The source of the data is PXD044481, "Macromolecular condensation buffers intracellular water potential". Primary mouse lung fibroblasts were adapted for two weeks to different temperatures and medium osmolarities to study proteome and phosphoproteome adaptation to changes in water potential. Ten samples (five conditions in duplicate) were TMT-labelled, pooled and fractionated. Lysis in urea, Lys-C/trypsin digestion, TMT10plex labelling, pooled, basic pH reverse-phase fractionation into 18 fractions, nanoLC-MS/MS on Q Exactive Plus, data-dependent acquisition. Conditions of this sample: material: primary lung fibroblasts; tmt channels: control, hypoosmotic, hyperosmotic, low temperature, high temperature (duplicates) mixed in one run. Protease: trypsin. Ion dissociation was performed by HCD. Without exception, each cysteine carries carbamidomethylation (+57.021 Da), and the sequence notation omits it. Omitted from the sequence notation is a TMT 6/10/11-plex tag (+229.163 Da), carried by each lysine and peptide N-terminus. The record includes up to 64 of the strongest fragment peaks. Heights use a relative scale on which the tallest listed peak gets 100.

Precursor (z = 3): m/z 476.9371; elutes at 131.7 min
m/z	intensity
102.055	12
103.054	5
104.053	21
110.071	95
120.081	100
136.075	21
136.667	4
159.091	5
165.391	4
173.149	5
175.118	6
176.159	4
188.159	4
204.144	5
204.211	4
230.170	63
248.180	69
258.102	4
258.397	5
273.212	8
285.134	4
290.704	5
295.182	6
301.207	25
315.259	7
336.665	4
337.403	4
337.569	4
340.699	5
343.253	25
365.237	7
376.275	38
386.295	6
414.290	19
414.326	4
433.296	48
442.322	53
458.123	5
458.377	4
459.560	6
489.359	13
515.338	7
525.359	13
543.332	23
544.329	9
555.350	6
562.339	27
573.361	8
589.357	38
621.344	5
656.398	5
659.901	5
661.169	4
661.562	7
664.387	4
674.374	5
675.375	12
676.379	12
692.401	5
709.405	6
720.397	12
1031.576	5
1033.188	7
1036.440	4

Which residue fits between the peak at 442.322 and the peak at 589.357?
The match is methionine (M) with oxidation: gap 147.035, residue mass 147.035.

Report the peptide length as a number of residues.
Length: 8 residues.

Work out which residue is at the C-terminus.
Lysine (K)

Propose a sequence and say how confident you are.
LVM[Oxidation]MFEGK (probable)

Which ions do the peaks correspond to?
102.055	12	E immonium
103.054	5	none
104.053	21	M immonium
110.071	95	none
120.081	100	F immonium
136.075	21	none
136.667	4	none
159.091	5	none
165.391	4	none
173.149	5	none
175.118	6	none
176.159	4	none
188.159	4	none
204.144	5	none
204.211	4	none
230.170	63	whole tag
248.180	69	none
258.102	4	none
258.397	5	none
273.212	8	none
285.134	4	none
290.704	5	none
295.182	6	none
301.207	25	none
315.259	7	a1+
336.665	4	none
337.403	4	none
337.569	4	none
340.699	5	none
343.253	25	b1+
365.237	7	none
376.275	38	y1+
386.295	6	none
414.290	19	none
414.326	4	a2+
433.296	48	y2+
442.322	53	b2+
458.123	5	none
458.377	4	none
459.560	6	none
489.359	13	none
515.338	7	none
525.359	13	b3-CH4SO+
543.332	23	none
544.329	9	y3-H2O+
555.350	6	none
562.339	27	y3+
573.361	8	none
589.357	38	b3+
621.344	5	none
656.398	5	b4-CH4SO+
659.901	5	none
661.169	4	none
661.562	7	none
664.387	4	none
674.374	5	none
675.375	12	none
676.379	12	none
692.401	5	a4+
709.405	6	y4+
720.397	12	b4+
1031.576	5	none
1033.188	7	none
1036.440	4	none

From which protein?
Allograft inflammatory factor 1-like (Aif1l, Q9EQX4), residues 122 to 129.